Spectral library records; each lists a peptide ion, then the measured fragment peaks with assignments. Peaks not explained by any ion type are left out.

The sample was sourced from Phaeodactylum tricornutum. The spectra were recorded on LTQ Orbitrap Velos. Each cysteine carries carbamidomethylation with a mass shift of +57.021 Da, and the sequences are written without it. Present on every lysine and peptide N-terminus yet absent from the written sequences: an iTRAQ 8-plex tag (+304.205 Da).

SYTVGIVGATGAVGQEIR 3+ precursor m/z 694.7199
- 157.097;8.3 = VG internal
- 175.119;11.0 = y1
- 212.103;3.9 = GAT-H2O internal
- 228.134;5.9 = VGA internal
- 230.113;8.5 = GAT internal
- 288.204;7.1 = y2
- 406.224;4.4 = y8-H2O^2
- 520.774;5.7 = y11-H2O^2
- 545.303;9.7 = y4
- 555.301;3.8 = b2
- 570.315;6.2 = y12-H2O^2
- 602.325;50.1 = y5
- 656.348;11.9 = b3
- 701.394;30.9 = y6
- 755.419;20.9 = b4
- 772.432;20.2 = y7
- 811.445;7.0 = y8-H2O
- 812.441;100.0 = b5
- 829.452;75.0 = y8
- 897.531;6.9 = a6
- 925.525;91.3 = b6
- 930.500;47.7 = y9
- 931.517;7.2 = y9 isotope
- 983.531;4.6 = y10-H2O
- 1001.537;16.2 = y10
- 1024.592;23.3 = b7
- 1040.548;16.7 = y11-H2O
- 1041.536;5.0 = y11-NH3
- 1058.557;85.6 = y11
- 1081.613;14.4 = b8
- 1139.608;5.6 = y12-H2O
- 1152.659;7.4 = b9
- 1157.626;16.1 = y12
- 1381.762;4.2 = b12
How sure: 99%

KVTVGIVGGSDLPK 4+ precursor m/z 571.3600
- 157.097;2.9 = VG internal
- 201.123;1.6 = VT internal
- 214.119;1.9 = VGG internal
- 274.688;68.0 = y2^2
- 305.214;4.5 = whole tag
- 317.109;4.8 = GGSD internal
- 369.258;2.2 = b1^2
- 418.791;4.1 = b2^2
- 451.316;34.0 = y1
- 469.316;5.6 = b3^2
- 509.845;1.6 = b4-H2O^2
- 518.849;10.9 = b4^2
- 530.360;1.6 = y2-H2O
- 547.361;42.1 = b5^2
- 548.368;100.0 = y2
- 603.902;54.2 = b6^2
- 653.437;34.6 = b7^2
- 661.450;1.7 = y3
- 681.948;9.6 = b8^2
- 710.459;8.2 = b9^2
- 737.509;2.4 = b1
- 744.970;2.4 = b10-H2O^2
- 753.975;3.7 = b10^2
- 802.482;8.8 = b11-H2O^2
- 811.488;96.2 = b11^2
- 836.581;1.7 = b2
- 868.031;6.9 = b12^2
- 1036.694;2.0 = b4
- 1093.712;2.1 = b5
- 1206.796;3.3 = b6
How sure: 99%

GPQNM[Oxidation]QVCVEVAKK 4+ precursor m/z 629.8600
- 232.112;6.5 = VC-CO internal
- 260.106;4.6 = VC internal
- 305.216;5.6 = whole tag
- 362.235;19.4 = b1
- 389.149;3.0 = CVE internal
- 442.312;10.4 = y2^2
- 451.317;23.2 = y1
- 477.831;8.4 = y3^2
- 527.364;9.3 = y4^2
- 582.880;3.2 = y5-H2O^2
- 587.342;18.0 = b3
- 591.885;32.2 = y5^2
- 625.354;3.9 = precursor-H2O^4
- 641.419;23.9 = y6^2
- 701.388;13.0 = b4
- 712.920;4.4 = y7-NH3^2
- 721.435;100.0 = y7^2
- 770.971;28.5 = y8^2
- 826.490;10.7 = y9-NH3^2
- 834.998;15.4 = y9^2
- 848.421;6.0 = b5
- 883.612;3.6 = y2
- 976.481;11.9 = b6
- 1053.721;4.2 = y4
- 1075.547;8.0 = b7
How sure: 99%

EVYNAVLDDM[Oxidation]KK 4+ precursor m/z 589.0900
- 102.055;11.1 = imm. E
- 136.076;50.1 = imm. Y
- 434.256;24.9 = b1
- 442.309;11.8 = y2^2
- 451.314;82.1 = y1
- 458.602;9.1 = y6^3
- 515.829;8.3 = y3^2
- 516.323;7.8 = y3^2 isotope
- 533.319;45.8 = b2
- 541.342;11.8 = y4-CH4SO^2
- 573.343;20.3 = y4^2
- 598.857;13.8 = y5-CH4SO^2
- 621.856;6.9 = y5-H2O^2
- 630.855;58.9 = y5^2
- 655.394;38.4 = y6-CH4SO^2
- 687.398;100.0 = y6^2
- 696.385;31.4 = b3
- 704.929;8.7 = y7-CH4SO^2
- 736.931;29.6 = y7^2
- 772.447;16.8 = y8^2
- 810.427;34.9 = b4
- 829.467;9.2 = y9^2
- 881.467;61.8 = b5
- 980.534;18.4 = b6
How sure: 99%